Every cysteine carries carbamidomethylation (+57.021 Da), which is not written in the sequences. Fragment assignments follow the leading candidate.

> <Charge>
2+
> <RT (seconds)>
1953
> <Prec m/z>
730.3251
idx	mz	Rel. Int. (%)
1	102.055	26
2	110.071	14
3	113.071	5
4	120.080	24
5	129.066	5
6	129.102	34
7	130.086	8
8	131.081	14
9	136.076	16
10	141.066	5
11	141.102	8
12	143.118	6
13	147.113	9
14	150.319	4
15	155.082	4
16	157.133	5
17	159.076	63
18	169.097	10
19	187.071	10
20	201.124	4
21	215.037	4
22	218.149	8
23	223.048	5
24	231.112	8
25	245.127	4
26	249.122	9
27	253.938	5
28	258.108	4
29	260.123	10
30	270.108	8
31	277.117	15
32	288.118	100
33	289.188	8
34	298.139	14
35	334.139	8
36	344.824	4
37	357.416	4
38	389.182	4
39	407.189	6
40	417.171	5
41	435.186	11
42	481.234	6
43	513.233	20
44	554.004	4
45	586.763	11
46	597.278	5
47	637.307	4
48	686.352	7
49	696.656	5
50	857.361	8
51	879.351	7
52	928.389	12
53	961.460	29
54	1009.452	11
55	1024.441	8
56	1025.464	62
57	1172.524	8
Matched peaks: y1 147.11; y2 218.15; y3 289.19; y7 857.36; y9 1025.46; y9(2+) 513.23; y10 1172.52; y10(2+) 586.76; b2 159.08; b3 288.12; b4 435.19; b8 879.35; y1-18 129.10; y1-17 130.09; y2-17 201.12; y9-64 961.46; y9-64(2+) 481.23; b2-18 141.07; b3-18 270.11; b4-18 417.17; a2 131.08; a3 260.12; a4 407.19; int(PA-28) 141.10; int(PA) 169.10; int(GE) 187.07; int(FP) 245.13; int(EF-28) 249.12; int(EF) 277.12; int(PAE) 298.14; int(GEF) 334.14; E immonium 102.06; F immonium 120.08; Y immonium 136.08
Proposed sequence: TGEFPAEM[Oxidation]YEAAK [firm, 99%]
Formula: C64H94N14O23S; Precursor mass error: +1.3 ppm; Matched intensity: 81%; Bond coverage: 8 of 12; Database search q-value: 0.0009; Observed mass: 1458.636 Da; Residues the ladder does not order: T1-G2, P5-A6, E7-M8, Y9-E10

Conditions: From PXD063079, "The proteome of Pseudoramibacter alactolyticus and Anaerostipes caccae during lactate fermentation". Species listed for the study: Anaerostipes caccae and Pseudoramibacter alactolyticus. Experimental condition: material: cells; time: mid-exponential phase. Cleaved with trypsin. Instrument: Q Exactive; fragmentation: HCD.